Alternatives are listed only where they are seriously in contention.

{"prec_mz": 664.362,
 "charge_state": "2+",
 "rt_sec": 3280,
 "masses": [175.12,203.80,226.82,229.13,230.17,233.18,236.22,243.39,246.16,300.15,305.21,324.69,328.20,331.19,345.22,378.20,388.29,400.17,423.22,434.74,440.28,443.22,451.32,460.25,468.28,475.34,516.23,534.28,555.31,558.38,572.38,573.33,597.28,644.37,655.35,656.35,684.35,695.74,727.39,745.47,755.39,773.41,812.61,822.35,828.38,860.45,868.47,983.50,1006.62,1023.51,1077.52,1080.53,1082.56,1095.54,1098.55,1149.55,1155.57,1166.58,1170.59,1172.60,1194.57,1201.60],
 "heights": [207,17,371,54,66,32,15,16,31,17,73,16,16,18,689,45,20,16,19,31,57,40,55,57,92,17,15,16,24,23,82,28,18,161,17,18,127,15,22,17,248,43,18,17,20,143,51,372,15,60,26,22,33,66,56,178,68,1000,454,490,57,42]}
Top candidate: (+304.21)-YSEALDVAR
Certainty: high, 99%
Modifications: a TMTpro tag on the N-terminus
Explained intensity: 43%
Backbone bonds with an ion: 8 of 8
Neutral mass: 1326.709 Da
Fragment matches: y1 175.12, y2-NH3 229.13, y2 246.16, internal ALD 300.15, tag ion 305.21, y3-NH3 328.20, y3 345.22, a1 440.28, y4-NH3 443.22, y4 460.25, b1 468.28, b2 555.31, y5 573.33, y6 644.37, parent-H2O^2+ 655.35, a3 656.35, b3 684.35, a4 727.39, b4 755.39, y7 773.41, y8 860.45, b5 868.47, b6 983.50, b7 1082.56

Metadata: Digested with trypsin. Recorded on Orbitrap Fusion Lumos.